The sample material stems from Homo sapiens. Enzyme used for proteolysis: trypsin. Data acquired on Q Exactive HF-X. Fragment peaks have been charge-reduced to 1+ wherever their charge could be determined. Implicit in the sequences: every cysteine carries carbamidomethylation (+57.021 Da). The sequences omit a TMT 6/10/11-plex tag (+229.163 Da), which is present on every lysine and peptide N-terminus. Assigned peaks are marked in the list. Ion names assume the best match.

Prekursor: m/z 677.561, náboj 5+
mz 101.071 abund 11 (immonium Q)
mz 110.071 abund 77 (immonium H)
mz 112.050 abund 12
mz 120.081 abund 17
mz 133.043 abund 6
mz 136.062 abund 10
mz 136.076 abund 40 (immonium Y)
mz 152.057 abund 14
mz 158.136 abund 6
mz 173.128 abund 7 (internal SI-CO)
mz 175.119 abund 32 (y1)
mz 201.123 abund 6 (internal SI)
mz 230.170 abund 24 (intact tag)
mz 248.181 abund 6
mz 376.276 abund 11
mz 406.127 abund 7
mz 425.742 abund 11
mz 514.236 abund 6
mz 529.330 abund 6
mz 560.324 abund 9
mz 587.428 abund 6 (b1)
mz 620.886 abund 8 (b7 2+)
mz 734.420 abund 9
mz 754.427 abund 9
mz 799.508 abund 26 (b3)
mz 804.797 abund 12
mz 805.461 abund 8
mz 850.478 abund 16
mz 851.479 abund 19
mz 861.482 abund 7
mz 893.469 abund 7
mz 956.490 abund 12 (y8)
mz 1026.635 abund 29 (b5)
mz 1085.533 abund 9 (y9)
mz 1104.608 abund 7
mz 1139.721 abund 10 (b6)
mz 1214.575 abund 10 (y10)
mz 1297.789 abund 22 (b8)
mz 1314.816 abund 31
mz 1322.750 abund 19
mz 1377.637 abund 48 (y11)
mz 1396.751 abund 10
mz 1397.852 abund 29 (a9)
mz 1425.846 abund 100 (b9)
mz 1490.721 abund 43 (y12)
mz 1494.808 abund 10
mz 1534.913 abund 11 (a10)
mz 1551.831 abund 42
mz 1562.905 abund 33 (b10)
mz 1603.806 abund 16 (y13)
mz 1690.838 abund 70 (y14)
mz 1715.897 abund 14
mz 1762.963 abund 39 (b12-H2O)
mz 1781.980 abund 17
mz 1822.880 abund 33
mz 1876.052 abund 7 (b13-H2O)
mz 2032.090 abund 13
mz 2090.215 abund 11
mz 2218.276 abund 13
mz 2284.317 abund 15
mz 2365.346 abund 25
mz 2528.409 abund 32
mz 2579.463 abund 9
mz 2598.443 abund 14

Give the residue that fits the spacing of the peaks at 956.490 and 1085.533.
A difference of 129.043 is observed; it matches glutamate (E), residue mass 129.043.

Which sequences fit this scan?
KPDVQLTGQHMSIIYEETNTPRPDR
Chance of being right: 0.99

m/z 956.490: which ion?
You are looking at y8 at m/z 956.490, which corresponds to the last 8 residues (TNTPRPDR), charge 1+.

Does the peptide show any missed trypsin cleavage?
None were missed.

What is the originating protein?
Laminin subunit alpha-3 (LAMA3, Q16787), residues 1555 to 1579.

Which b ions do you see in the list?
b1, b3, b5, b6, b7, b8, b9 and b10.